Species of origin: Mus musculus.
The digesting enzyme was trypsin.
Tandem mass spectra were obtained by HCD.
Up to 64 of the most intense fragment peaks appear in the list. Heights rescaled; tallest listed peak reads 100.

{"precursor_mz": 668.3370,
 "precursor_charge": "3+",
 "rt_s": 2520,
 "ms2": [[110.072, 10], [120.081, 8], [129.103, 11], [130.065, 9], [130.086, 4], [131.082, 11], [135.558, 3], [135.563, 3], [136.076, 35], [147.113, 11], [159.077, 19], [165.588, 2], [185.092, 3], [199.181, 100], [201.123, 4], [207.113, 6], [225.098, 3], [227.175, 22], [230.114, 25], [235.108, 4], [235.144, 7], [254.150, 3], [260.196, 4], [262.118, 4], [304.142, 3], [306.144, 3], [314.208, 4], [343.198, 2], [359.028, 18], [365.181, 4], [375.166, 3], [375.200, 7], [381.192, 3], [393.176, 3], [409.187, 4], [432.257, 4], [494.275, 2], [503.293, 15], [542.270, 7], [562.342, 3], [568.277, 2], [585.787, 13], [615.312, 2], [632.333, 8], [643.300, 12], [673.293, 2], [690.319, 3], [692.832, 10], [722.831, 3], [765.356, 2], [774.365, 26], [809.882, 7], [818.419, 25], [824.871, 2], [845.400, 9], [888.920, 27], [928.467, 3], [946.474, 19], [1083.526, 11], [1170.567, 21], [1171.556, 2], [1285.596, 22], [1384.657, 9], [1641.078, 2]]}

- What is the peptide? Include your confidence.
  LLSAAYVDSHQWEAREK (prob. 99%)

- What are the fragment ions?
  a2 199.181, Y immonium 136.076, y15(2+) 888.920, y12(2+) 774.365, y6 818.419, int SAA 230.114, y10 1285.596, b2 227.175, y9 1170.567, int SA 159.077, y7 946.474, y4 503.293, y9(2+) 585.787, y10(2+) 643.300, int SA-CO 131.082, y8 1083.526, y1 147.113, y1-H2O 129.103, y11(2+) 692.832, H immonium 110.072, y14(2+) 845.400, y11 1384.657, y5 632.333, y13(2+) 809.882, y8(2+) 542.270, int AY-CO 207.113, y3 432.257, int LS 201.123, b3 314.208, y1-NH3 130.086, int AY 235.108, int SAAY 393.176, int SH 225.098, int AAY 306.144, y7-H2O 928.467, int LSAA 343.198, y5-NH3 615.312, y12-H2O(2+) 765.356

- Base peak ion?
  m/z 199.181, ion a2, the first 2 residues (LL), charge 1+, minus CO.

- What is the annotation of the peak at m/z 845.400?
  You are looking at y14(2+) at m/z 845.400, which corresponds to the last 14 residues (AAYVDSHQWEAREK), charge 2+.